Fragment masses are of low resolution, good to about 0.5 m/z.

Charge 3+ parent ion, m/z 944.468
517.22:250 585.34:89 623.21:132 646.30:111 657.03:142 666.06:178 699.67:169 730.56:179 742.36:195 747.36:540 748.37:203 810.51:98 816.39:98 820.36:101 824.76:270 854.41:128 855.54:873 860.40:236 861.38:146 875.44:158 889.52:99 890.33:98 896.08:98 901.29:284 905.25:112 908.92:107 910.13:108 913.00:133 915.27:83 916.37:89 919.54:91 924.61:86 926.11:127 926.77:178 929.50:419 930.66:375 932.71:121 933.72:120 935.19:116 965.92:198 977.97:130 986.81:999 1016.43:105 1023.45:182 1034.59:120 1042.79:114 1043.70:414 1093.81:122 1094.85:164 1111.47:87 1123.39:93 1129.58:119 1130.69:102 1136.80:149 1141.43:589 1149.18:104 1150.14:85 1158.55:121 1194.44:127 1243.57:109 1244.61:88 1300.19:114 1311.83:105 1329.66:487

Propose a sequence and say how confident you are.
[TMT6plex]-EILC[Carbamidomethyl]ALSLNSFC[Carbamidomethyl]GNYITEDQVR 99%

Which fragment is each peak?
- 517.22: y4
- 646.30: y5
- 747.36: y6
- 860.40: y7
- 1023.45: y8
- 1194.44: y10
- 908.92: y15^2+
- 585.34: b3
- 816.39: b5
- 929.50: b6
- 1016.43: b7
- 1129.58: b8
- 1243.57: b9
- 986.81: b15^2+
- 810.51: b12-18^2+
- 896.08: b14-18^2+
- 1149.18: b18-18^2+
- 748.37: y6 isotope
- 861.38: y7 isotope
- 1130.69: b8 isotope
- 1244.61: b9 isotope